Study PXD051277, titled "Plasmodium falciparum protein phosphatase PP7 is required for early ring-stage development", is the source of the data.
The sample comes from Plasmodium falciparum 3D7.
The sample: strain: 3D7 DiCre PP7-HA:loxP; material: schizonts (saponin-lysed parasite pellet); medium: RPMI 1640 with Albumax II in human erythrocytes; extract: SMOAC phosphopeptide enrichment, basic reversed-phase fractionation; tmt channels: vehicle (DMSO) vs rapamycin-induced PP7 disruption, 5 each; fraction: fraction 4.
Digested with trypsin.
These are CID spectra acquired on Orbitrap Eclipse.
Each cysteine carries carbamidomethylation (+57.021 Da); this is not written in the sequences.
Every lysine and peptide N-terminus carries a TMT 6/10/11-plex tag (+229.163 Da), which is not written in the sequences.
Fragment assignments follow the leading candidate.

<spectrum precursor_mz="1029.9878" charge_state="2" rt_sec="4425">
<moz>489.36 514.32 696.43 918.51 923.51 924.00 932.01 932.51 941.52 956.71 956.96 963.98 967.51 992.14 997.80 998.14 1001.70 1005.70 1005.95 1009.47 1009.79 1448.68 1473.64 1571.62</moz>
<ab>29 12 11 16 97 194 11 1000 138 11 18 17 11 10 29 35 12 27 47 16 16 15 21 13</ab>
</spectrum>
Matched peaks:
m/z 489.36: y2 +LK
m/z 514.32: b3 +NGL
m/z 967.51: y6-NH3
m/z 696.43: b5-H3PO4
Plausible peptides:
- NGLS[Phospho]INS[Phospho]EHNDLK [90%]
Modifications: phosphorylation on S4 and phosphorylation on S7; Precursor error: +1.0 ppm; Explained intensity: 3%; Source protein: Zinc finger protein, putative (PF3D7_1468900, Q8IKE8); Protein positions: 569-581; Order not fixed by the main ion series: N1-L3, S4-D11, L12-K13